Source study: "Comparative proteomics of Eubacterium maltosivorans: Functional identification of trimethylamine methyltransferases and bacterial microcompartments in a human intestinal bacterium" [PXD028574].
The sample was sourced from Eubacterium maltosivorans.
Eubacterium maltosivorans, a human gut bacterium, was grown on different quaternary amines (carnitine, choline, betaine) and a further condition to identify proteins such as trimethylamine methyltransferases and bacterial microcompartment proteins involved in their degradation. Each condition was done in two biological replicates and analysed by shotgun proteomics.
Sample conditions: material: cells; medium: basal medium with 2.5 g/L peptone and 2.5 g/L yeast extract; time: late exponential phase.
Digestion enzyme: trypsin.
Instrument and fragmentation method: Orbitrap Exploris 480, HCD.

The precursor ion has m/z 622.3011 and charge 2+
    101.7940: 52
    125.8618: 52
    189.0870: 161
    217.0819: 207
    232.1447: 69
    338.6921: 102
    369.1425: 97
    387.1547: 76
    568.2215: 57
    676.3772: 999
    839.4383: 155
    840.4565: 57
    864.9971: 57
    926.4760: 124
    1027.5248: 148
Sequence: SETSYPYAIGR (confident, 99%)
Chemical formula: C55H82N14O19 | Calculated mass: 1242.5881 Da | Precursor mass error: -0.3 ppm | Matched intensity: 87% | Cleavages seen: 5 of 10 | From protein: V-type ATP synthase subunit C (CPZ25_003370, A0A4P9C4P4) | Taxon: Eubacterium maltosivorans | Measured neutral mass: 1242.588 Da | Order not fixed by the main ion series: S1-E2, P6-I9, G10-R11
Ions assigned: 189.0870 = a2; 217.0819 = b2; 232.1447 = y2; 338.6921 = y6^2; 387.1547 = b4-H2O; 568.2215 = b5; 676.3772 = y6; 839.4383 = y7; 926.4760 = y8; 1027.5248 = y9